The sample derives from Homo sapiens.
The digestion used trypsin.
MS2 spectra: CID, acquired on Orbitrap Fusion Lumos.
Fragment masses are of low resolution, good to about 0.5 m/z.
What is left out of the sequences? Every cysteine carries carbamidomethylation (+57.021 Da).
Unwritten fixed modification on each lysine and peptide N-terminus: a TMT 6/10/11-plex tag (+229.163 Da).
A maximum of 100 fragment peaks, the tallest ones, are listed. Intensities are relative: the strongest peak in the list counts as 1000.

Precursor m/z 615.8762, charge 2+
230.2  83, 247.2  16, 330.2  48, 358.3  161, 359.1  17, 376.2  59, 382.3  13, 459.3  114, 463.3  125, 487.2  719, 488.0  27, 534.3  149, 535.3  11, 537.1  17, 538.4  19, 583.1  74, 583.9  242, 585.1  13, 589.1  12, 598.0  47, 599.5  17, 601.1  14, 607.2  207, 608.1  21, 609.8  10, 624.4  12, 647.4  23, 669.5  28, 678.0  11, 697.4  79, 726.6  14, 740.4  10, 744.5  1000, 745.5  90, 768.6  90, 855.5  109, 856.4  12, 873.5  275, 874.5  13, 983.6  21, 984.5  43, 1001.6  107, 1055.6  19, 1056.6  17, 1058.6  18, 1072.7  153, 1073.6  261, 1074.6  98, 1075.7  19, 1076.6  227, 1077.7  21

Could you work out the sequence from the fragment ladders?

Converting the precursor at m/z 615.8762 (2+) to neutral mass gives 1229.738 Da.

y series from the C-terminal end, starting value H2O + H+ (19.018):
y1 376.2: +357.2 = K(+229.16)
y2 463.3: +87.1 = S
y3 534.3: +71.0 = A
y4 647.4: +113.1 = L/I
y5 744.5: +97.1 = P
y6 873.5: +129.0 = E
How far from the last y ion to MH+? 357.2 = Q with the terminal +229.16

The b-ion series, read from the N-terminus, with a start of 1.007 (one proton):
b1 358.3: +357.3 = Q with the terminal +229.16
b2 487.2: +128.9 = E
b4 697.4: +210.2 = a gap consistent with L/I + P
b5 768.6: +71.2 = A
MH+ less water exceeds the last b ion by 444.1, corresponding to a gap consistent with K(+229.16) + S

The matching peptide is QEPIASK; 1229.739 Da is its calculated mass. The steps do not tell L from I, so the letters chosen there are not shown by the ladders.

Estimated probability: 99%
Fragment matches: 330.2: a1+, 358.3: b1+, 359.1: b1+ 13C, 376.2: y1+, 459.3: a2+, 463.3: y2+, 487.2: b2+, 488.0: b2+ 13C, 534.3: y3+, 535.3: y3+ 13C, 607.2: parent-H2O++, 647.4: y4+, 669.5: a4+, 697.4: b4+, 744.5: y5+, 745.5: y5+ 13C, 768.6: b5+, 855.5: b6+ or y6-H2O+, 873.5: y6+, 874.5: y6+ 13C